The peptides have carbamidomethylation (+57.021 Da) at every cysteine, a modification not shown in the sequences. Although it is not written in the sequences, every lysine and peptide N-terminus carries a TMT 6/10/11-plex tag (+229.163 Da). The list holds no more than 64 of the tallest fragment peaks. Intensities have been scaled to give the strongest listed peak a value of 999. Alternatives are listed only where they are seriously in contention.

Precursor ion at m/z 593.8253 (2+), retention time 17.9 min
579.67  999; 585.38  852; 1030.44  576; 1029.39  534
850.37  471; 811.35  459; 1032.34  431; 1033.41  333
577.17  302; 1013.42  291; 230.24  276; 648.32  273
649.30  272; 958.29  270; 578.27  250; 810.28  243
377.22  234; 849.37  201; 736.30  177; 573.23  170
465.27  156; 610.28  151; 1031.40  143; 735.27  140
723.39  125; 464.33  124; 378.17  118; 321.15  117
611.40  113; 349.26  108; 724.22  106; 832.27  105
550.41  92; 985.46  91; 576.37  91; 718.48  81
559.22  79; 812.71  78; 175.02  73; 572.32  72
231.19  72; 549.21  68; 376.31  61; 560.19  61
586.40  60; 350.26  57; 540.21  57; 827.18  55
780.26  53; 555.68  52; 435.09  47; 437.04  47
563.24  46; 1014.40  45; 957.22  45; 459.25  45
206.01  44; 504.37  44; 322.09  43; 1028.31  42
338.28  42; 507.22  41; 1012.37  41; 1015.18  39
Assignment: FSIASNYR - 0.99
Mods: only the fixed ones
Theoretical neutral mass: 1185.6345 Da
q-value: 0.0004
Protein match: Serine protease inhibitor A3K (Serpina3k, P07759)
Position in protein: 315-322
Observed mass: 1185.636 Da
Order not shown by the fragments: none
Explained peaks: y1 at 175.02, y2 at 338.28, y5 at 610.28, y6 at 723.39, y7 at 810.28, b1 at 377.22, b2 at 464.33, b3 at 577.17, b4 at 648.32, b5 at 735.27, b6 at 849.37, b7 at 1012.37, y2-NH3 at 321.15, y3-NH3 at 435.09, b3-H2O at 559.22, b6-NH3 at 832.27, a1 at 349.26, a3 at 549.21

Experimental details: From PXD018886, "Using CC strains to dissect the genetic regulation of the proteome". The sample is from Mus musculus. Sample details: material: liver; strain: Collaborative Cross inbred strains (mixed); mixed: 10 Collaborative Cross mice of both sexes plus pooled reference channel. Digestion protease: trypsin. Mass spectrometer Orbitrap Fusion Lumos, fragmentation CID. Expect fragment mass errors of up to 0.5 m/z.